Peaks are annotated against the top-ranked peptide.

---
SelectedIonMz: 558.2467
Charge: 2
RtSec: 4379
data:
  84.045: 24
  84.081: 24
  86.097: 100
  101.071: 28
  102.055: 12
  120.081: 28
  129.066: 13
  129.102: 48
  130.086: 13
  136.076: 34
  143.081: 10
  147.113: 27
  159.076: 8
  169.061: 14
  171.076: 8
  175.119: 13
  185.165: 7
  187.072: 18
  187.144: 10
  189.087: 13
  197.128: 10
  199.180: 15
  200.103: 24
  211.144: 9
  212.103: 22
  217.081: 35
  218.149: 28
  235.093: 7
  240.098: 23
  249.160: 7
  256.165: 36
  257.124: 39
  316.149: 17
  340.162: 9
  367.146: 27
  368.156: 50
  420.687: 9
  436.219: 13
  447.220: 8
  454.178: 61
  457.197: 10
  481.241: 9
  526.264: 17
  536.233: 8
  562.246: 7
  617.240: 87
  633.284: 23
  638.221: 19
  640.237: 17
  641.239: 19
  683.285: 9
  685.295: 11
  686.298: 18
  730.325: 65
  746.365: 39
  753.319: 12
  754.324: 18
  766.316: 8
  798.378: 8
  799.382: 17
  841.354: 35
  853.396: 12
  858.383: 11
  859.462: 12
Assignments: 147.11 is y1, 218.15 is y2, 367.15 is y3, 454.18 is y4, 617.24 is y5, 730.33 is y6, 858.38 is y7, 187.07 is b2, 129.10 is y1-H2O, 130.09 is y1-NH3, 841.35 is y7-NH3, 420.69 is y7-H2O^2, 169.06 is b2-H2O, 240.10 is b3-H2O, 368.16 is b4-H2O, 481.24 is b5-H2O, 102.06 is a1, 159.08 is a2, 129.07 is internal-GA, 200.10 is internal-AQ, 257.12 is internal-GAQ, 84.05 is imm(E-H2O), 84.08 is imm(K-NH3), 86.10 is imm(L/I), 101.07 is imm(Q), 136.08 is imm(Y)
Candidate: EGAQLYSC(mmts)AK - almost certain
Calculated monoisotopic mass: 1114.4787 Da
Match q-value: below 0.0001
Protein: Transcriptional regulator MET31 (MET31, Q03081)
Location: 90-99
Likely interfering peptide: AALILADNDAK (2+, m/z 557.81): 143.08 is b2, 256.17 is b3, 447.22 is y4, 562.25 is y5, 633.28 is y6, 746.37 is y7

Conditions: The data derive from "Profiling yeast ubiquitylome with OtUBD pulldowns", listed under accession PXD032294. The sample material stems from Saccharomyces cerevisiae. The sample: material: whole cell lysate, affinity pulldown eluate; medium: YPD; time: mid-exponential phase. Proteolysis was carried out with trypsin. Acquisition was done on Q Exactive.